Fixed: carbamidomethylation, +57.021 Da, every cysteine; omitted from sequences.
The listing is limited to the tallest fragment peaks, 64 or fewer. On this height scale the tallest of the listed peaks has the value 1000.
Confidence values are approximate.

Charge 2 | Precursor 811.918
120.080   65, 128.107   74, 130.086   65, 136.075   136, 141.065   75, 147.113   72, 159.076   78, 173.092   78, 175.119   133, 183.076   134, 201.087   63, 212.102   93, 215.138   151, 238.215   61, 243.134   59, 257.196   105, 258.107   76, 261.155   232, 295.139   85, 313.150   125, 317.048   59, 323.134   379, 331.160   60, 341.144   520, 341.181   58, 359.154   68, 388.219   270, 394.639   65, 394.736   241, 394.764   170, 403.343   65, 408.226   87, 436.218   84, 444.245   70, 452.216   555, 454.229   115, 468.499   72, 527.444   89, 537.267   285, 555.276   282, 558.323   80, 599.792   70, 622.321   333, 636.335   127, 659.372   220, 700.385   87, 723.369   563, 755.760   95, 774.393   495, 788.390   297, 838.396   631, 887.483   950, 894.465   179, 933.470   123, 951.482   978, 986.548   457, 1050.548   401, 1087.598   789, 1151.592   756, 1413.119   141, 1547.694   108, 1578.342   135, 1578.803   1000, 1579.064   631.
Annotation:
  147.113 y1 +K
  452.216 y4 +GM(ox)T
  622.321 y6 +GI
  723.369 y7 +T
  838.396 y8 +D
  951.482 y9 +L
  1050.548 y10 +V
  1151.592 y11 +T
  201.087 b2 +EA
  258.107 b3 +G
  359.154 b4 +T
  130.086 y1-NH3
  388.219 y4-CH4SO
  558.323 y6-CH4SO
  659.372 y7-CH4SO
  774.393 y8-CH4SO
  887.483 y9-CH4SO
  933.470 y9-H2O
  986.548 y10-CH4SO
  1087.598 y11-CH4SO
  183.076 b2-H2O
  341.144 b4-H2O
  454.229 b5-H2O
  555.276 b6-H2O
  173.092 a2
  331.160 a4
Interpretation: EAGTLTVLDTGIGM(ox)TK
Chance of being right: 0.99
Calculated monoisotopic mass: 1621.8233 Da | Explained intensity: 60% | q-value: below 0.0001 | Source protein: Putative heat shock protein (A0A3Q0KHG3) | Species: Schistosoma mansoni | Measured neutral mass: 1621.821 Da | Residues whose order the peaks leave open: E1-A2, G11-I12, G13-T15

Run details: The sample under study is from Schistosoma mansoni. Reanalysis of shotgun proteomics data from dissected esophageal fragments of adult Schistosoma mansoni worms, aimed at characterising esophageal gland proteins (such as MEG proteins) as potential vaccine antigens. The original design compared esophageal fragments with the posterior male body as a reference proteome. Conditions of this sample: material: esophageal fragment of adult worm; time: adult, 45 days after mouse infection. Enzymatic digestion was performed using trypsin. The instrument was Q Exactive HF.